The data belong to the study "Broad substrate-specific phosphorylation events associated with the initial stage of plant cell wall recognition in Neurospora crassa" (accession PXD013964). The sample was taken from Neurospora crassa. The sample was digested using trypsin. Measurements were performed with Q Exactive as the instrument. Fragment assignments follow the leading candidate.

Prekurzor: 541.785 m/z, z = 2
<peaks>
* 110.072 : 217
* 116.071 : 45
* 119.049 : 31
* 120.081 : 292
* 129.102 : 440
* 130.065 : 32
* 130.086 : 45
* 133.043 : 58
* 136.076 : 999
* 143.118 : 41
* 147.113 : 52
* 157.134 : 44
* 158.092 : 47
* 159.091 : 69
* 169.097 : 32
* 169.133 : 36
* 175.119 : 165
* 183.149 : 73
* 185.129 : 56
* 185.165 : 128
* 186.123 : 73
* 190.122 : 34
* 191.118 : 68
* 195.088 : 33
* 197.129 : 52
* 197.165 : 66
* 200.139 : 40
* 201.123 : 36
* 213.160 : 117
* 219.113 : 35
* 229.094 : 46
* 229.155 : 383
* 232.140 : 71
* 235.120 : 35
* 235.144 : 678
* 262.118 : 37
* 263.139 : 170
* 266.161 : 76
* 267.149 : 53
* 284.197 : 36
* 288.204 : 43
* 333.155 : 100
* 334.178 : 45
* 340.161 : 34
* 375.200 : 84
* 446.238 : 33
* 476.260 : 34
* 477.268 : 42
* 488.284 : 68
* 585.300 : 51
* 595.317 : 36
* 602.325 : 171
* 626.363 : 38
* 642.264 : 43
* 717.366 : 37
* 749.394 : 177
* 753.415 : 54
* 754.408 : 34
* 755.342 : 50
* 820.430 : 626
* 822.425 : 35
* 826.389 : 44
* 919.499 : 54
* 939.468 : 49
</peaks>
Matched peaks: 120.081 imm F, 136.076 imm Y, 158.092 y(1)-NH3, 175.119 y(1), 191.118 int. AF-CO, 219.113 int. AF, 232.140 y(2), 235.144 a(2), 262.118 int. FN, 263.139 b(2), 333.155 int. AFN, 334.178 b(3), 375.200 y(3), 446.238 int. AFNI, 488.284 y(4), 585.300 y(5)-NH3, 602.325 y(5), 749.394 y(6), 820.430 y(7), 919.499 y(8)
ID: YVAFNIE[Methyl]GR
Confidence: high, 90%
PTMs: methylation on E7
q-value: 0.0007
Source protein: Profilin (NCU06397, V5IQ46)
Protein positions: 75-83
Residues the ladder does not order: none